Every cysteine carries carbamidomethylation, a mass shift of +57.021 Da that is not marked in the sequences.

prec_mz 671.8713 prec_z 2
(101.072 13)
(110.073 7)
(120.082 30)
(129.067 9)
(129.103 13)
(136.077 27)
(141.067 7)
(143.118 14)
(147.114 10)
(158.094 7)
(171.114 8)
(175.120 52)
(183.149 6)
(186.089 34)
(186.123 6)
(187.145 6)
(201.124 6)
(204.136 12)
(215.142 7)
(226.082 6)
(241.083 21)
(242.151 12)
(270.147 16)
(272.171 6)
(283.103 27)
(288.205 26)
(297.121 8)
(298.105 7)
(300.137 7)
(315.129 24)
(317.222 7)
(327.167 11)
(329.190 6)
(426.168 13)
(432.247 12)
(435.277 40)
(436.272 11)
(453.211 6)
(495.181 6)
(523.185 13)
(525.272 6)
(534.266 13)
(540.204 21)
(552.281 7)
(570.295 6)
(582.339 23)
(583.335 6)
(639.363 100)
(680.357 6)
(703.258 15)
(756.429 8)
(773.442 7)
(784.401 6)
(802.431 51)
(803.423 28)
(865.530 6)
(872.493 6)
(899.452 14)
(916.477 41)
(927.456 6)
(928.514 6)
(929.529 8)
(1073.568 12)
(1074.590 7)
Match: [Formyl]-QLGGSVELVDIGK
Match confidence: 0.40
Runners-up: none
Assigned peaks: 147.114 y1 | 204.136 y2 | 317.222 y3 | 432.247 y4 | 773.442 y7 | 1073.568 y11 | 270.147 b2 | 327.167 b3 | 570.295 b6 | 129.103 y1-H2O | 186.123 y2-H2O | 756.429 y7-NH3 | 453.211 b5-H2O | 552.281 b6-H2O | 129.067 a1 | 242.151 a2 | 101.072 Q immonium

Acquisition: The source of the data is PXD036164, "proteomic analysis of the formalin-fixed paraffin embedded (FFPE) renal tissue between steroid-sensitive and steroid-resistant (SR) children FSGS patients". Sampled organism(s): Homo sapiens. Sample details: material: kidney biopsy, formalin-fixed paraffin-embedded; clinical group: focal segmental glomerulosclerosis (children). Cleaved with trypsin. Measured on Q Exactive HF (HCD).